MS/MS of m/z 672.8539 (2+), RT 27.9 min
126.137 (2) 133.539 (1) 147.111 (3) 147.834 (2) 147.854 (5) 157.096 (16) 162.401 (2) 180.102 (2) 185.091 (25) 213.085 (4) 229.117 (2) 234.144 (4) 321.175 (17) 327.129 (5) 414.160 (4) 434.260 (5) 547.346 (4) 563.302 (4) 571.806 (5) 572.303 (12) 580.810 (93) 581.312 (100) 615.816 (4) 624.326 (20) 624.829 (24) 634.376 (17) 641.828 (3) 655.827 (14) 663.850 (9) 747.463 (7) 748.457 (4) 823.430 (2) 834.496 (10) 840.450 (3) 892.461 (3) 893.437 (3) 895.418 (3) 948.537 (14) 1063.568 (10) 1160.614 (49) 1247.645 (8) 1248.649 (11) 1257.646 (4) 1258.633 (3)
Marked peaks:
147.111	y1
157.096	a2
185.091	b2
213.085	internal PD
234.144	y2
321.175	y3
327.129	internal PDN
414.160	internal SPDN
434.260	y4
547.346	y5
571.806	y11-H2O^2
572.303	y11-NH3^2
580.810	y11^2
581.312	y11^2 isotope
615.816	y12-NH3^2
624.326	y12^2
624.829	y12^2 isotope
634.376	y6
663.850	prec-H2O^2
747.463	y7
834.496	y8
893.437	b9-H2O
948.537	y9
1063.568	y10
1160.614	y11
1247.645	y12
1248.649	y12 isotope
Matches:
1. PSPDNSISLISSK, confident, 99%
Mods: none
Calculated mass: 1343.6933 Da
Share of listed intensity explained: 89%
Cleavages seen: 12 of 12
Neutral mass: 1343.693 Da
Order not shown by the fragments: none

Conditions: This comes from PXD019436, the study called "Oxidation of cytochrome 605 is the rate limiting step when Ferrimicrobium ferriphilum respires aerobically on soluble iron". Organism: Ferrimicrobium acidiphilum DSM 19497. The sample: strain: DSM 19497; material: cells. The proteins were cleaved with trypsin. For these measurements the instrument was Orbitrap Fusion and fragmentation was done by HCD.